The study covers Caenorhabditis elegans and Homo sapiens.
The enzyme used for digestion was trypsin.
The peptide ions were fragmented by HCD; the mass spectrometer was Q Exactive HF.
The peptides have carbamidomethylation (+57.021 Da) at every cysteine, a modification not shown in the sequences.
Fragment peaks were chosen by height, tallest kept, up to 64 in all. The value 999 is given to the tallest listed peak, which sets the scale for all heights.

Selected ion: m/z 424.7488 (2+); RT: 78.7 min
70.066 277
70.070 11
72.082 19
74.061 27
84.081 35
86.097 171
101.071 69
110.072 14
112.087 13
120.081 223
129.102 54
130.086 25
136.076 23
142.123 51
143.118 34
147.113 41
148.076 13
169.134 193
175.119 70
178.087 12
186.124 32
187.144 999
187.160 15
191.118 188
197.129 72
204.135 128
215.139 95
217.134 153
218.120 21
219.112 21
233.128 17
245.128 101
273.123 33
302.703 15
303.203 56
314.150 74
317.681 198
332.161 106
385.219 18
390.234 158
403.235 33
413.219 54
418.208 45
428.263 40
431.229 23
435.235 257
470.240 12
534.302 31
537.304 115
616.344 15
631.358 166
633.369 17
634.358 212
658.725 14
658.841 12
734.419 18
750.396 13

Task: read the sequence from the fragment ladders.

The uncharged mass of the precursor at m/z 424.7488 (2+) is 847.483 Da.

y ladder as read from the C-terminus, with water plus a proton (19.018) as the base:
y1 147.113: +128.095 = K
y2 204.135: +57.022 = G
y3 303.203: +99.068 = V
y4 390.234: +87.031 = S
y5 537.304: +147.070 = F
y6 634.358: +97.054 = P
Taking the last y ion from MH+ leaves 214.13 = possibly L/I + T (order not shown)

These steps get as far as [214.13 Da]PFSVGK, leaving the gaps open.

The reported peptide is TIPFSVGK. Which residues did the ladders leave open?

214.13 Da is TI, whose residues add up to 214.132.
Total: 847.480 Da calculated, 847.483 Da from the precursor.

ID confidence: confident
Labelled peaks: 147.113 [y1]; 204.135 [y2]; 303.203 [y3]; 390.234 [y4]; 537.304 [y5]; 634.358 [y6]; 317.681 [y6++]; 215.139 [b2]; 129.102 [y1-H2O]; 130.086 [y1-NH3]; 186.124 [y2-H2O]; 616.344 [y6-H2O]; 197.129 [b2-H2O]; 74.061 [a1]; 187.144 [a2]; 217.134 [int(PF-CO)]; 245.128 [int(PF)]; 314.150 [int(PFS-H2O)]; 332.161 [int(PFS)]; 431.229 [int(PFSV)]; 70.066 [immonium P]; 72.082 [immonium V]; 84.081 [immonium K-NH3]; 86.097 [immonium L/I]; 120.081 [immonium F]